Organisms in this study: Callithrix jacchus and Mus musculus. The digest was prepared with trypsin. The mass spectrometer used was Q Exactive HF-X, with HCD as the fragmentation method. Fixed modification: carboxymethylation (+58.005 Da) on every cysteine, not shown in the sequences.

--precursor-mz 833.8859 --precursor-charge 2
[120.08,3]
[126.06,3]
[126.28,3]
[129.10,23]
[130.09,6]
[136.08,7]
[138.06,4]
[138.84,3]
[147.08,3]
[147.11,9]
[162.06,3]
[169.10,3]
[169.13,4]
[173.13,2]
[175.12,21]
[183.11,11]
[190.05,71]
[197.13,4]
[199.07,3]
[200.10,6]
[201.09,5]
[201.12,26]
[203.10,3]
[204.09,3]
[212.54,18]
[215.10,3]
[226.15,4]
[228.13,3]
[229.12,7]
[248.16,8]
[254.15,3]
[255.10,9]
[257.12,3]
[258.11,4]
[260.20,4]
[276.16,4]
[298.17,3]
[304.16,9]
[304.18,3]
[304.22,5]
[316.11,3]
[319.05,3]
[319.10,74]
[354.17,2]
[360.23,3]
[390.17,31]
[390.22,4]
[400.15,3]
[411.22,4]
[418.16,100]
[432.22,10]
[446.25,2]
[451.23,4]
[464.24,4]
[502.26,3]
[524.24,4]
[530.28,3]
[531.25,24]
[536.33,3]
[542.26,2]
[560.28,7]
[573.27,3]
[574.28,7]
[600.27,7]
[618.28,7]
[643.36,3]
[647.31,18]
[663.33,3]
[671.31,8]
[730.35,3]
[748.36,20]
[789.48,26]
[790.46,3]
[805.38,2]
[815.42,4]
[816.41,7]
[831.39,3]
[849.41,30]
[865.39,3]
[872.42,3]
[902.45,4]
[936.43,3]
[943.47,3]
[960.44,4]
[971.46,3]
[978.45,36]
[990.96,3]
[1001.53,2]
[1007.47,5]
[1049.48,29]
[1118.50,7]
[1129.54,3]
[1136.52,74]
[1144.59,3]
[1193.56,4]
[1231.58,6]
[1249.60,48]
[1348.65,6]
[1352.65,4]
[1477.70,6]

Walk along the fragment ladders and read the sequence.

Neutral precursor mass: 1665.757 Da, from m/z 833.8859 at charge 2+.

From the C-terminus, the y series, with water plus one proton (19.018) as its origin:
y1 175.12: +156.10 = R
y2 304.16: +129.04 = E
y3 432.22: +128.06 = Q
y4 560.28: +128.06 = Q
y5 647.31: +87.03 = S
y6 748.36: +101.05 = T
y7 849.41: +101.05 = T
y8 978.45: +129.04 = E
y9 1049.48: +71.03 = A
y10 1136.52: +87.04 = S
y11 1249.60: +113.08 = L/I
y13 1477.70: +228.10 = a mass that would fit D + L/I, or E + V, or M + P, or N + N
Last y ion to MH+: 189.06 = M(+15.99) with the terminal +42.01

For the b series, read from the N-terminus and start from a proton (1.007):
b1 190.05: +189.04 = M(+15.99) with the terminal +42.01
b2 319.10: +129.05 = E
b3 418.16: +99.06 = V
b4 531.25: +113.09 = L/I
b5 618.28: +87.03 = S

The matched peptide reads [Acetyl]-M[Oxidation]EVLSAETTSQQER and has a calculated mass of 1665.752 Da. The mass differences alone cannot distinguish L from I.

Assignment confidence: 0.99
Fragment assignments: 175.12 [y1]; 304.16 [y2]; 432.22 [y3]; 560.28 [y4]; 647.31 [y5]; 748.36 [y6]; 849.41 [y7]; 978.45 [y8]; 1049.48 [y9]; 1136.52 [y10]; 1249.60 [y11]; 1477.70 [y13]; 190.05 [b1]; 319.10 [b2]; 418.16 [b3]; 531.25 [b4]; 618.28 [b5]; 542.26 [y4-18]; 730.35 [y6-18]; 831.39 [y7-18]; 960.44 [y8-18]; 1118.50 [y10-18]; 1231.58 [y11-18]; 255.10 [b2-64]; 354.17 [b3-64]; 400.15 [b3-18]; 600.27 [b5-18]; 671.31 [b6-18]; 162.06 [a1]; 390.17 [a3]; 173.13 [internal LS-28]; 183.11 [internal LS-18]; 201.09 [internal AE]; 201.12 [internal LS]; 203.10 [internal TT]; 229.12 [internal EV]; 257.12 [internal QQ]; 258.11 [internal QE]